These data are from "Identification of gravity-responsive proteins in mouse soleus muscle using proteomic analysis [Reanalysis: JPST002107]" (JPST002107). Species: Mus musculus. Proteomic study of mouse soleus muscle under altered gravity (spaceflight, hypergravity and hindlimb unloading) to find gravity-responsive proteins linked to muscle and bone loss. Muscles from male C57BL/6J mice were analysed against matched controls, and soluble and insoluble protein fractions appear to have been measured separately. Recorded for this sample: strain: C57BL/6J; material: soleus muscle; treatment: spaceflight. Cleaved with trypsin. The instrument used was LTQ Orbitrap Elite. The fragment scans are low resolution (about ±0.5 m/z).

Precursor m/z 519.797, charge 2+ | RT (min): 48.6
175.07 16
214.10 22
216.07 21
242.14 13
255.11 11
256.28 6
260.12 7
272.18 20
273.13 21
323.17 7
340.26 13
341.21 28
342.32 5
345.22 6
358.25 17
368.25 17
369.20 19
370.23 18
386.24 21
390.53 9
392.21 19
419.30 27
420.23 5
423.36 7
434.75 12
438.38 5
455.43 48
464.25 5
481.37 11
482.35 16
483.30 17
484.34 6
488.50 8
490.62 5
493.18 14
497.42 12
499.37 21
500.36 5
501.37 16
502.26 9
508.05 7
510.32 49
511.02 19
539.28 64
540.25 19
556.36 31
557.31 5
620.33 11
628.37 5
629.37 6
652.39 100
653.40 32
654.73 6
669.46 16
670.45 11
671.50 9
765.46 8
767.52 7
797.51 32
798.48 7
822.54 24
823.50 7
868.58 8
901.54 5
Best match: (cam)-LAQIHFPR (confidence 90%)
PTMs: carbamidomethylation on the N-terminus
Molecular formula: C48H75N15O11
Calculated mass: 1037.5770 Da
Measured neutral mass: 1037.579 Da
Explained peaks:
- 175.07: y1
- 272.18: y2
- 419.30: y3
- 556.36: y4
- 669.46: y5
- 797.51: y6
- 868.58: y7
- 434.75: y7²⁺
- 242.14: b2
- 370.23: b3
- 483.30: b4
- 620.33: b5
- 767.52: b6
- 539.28: y4-NH3
- 652.39: y5-NH3
- 214.10: a2
- 510.32: precursor-H2O²⁺
- 420.23: y3+i
- 484.34: b4+i
- 540.25: y4-NH3+i
- 557.31: y4+i
- 653.40: y5-NH3+i
- 798.48: y6+i